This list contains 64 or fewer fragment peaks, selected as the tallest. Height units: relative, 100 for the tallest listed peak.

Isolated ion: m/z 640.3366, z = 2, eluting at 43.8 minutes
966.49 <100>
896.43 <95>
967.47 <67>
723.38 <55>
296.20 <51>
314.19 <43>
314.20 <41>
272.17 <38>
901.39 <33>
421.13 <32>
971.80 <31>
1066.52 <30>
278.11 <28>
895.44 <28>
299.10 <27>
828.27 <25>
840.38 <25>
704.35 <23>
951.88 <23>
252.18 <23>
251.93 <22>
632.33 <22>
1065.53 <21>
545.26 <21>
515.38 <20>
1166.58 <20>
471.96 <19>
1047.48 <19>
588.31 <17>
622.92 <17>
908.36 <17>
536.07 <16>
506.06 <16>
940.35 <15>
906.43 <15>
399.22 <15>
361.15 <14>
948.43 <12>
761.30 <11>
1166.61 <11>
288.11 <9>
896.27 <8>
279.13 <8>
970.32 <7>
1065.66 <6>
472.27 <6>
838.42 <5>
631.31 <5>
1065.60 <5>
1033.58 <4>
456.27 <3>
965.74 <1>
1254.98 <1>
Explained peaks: y6 = 723.38, y10 = 1065.53, y11 = 1166.58, b3 = 314.20, b3-H2O = 296.20
Putative IDs:
- LTVAGDGSYQLR	99%
Calculated monoisotopic mass: 1278.6568 Da; Share of listed intensity explained: 15%; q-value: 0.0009; Observed mass: 1278.659 Da; Residues whose order the peaks leave open: A4-D6, G7-R12

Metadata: Protein digestion was performed with trypsin. Tandem mass spectra were obtained on impact II.